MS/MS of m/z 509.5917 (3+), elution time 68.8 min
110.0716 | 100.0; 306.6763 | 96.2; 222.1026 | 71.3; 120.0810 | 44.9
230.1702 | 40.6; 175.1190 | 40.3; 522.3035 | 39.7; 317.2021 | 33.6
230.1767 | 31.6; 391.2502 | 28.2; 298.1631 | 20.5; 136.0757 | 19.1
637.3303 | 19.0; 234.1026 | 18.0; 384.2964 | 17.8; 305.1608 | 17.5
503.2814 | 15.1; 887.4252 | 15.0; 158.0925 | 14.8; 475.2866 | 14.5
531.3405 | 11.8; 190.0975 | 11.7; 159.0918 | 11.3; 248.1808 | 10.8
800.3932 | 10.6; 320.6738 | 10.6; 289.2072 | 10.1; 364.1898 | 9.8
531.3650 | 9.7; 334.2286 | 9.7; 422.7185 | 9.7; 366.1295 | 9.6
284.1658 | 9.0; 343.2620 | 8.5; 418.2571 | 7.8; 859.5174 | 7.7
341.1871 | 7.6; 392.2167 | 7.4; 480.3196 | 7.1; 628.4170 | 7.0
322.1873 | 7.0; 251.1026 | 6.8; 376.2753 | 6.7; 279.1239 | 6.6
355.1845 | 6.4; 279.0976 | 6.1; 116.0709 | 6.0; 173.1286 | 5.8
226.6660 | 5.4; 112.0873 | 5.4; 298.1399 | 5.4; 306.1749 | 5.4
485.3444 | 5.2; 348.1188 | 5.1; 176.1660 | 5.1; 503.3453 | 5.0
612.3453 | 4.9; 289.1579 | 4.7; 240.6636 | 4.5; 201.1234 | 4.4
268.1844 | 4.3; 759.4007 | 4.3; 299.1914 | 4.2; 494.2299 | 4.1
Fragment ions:
imm H: 110.0716
imm R-NH3: 112.0873
imm F: 120.0810
imm Y: 136.0757
y1-NH3: 158.0925
imm W: 159.0918
internal-SL-CO: 173.1286
y1: 175.1190
internal-SL: 201.1234
cleaved tag: 230.1702
internal-SY: 251.1026
internal-YD: 279.0976
a1: 289.2072
y2-NH3: 305.1608
b1: 317.2021
b3++: 320.6738
y2: 322.1873
internal-SYD-H2O: 348.1188
b4-H2O++: 355.1845
b4++: 364.1898
internal-SYD: 366.1295
a2: 475.2866
b6-H2O++: 494.2299
b2: 503.2814
y4: 522.3035
a3: 612.3453
y5: 637.3303
y6: 800.3932
y7: 887.4252
Best candidate: [+229.1629]-SWHSYDSLFR [secure]
Modified residues: a TMT 6/10/11-plex tag on the N-terminus | Molecular formula: C68[13C]4H100N17[15N]O19 | Matched intensity: 52% | Protein: Cytosolic beta-glucosidase (GBA3, Q9H227) | Protein positions: 204-213 | Species: Homo sapiens | Residues whose order the peaks leave open: S7-L8

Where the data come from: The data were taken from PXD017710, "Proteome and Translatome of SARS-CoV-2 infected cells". This one is from Homo sapiens. Protease used: trypsin. Fragment spectra were generated by HCD and measured on Q Exactive HF.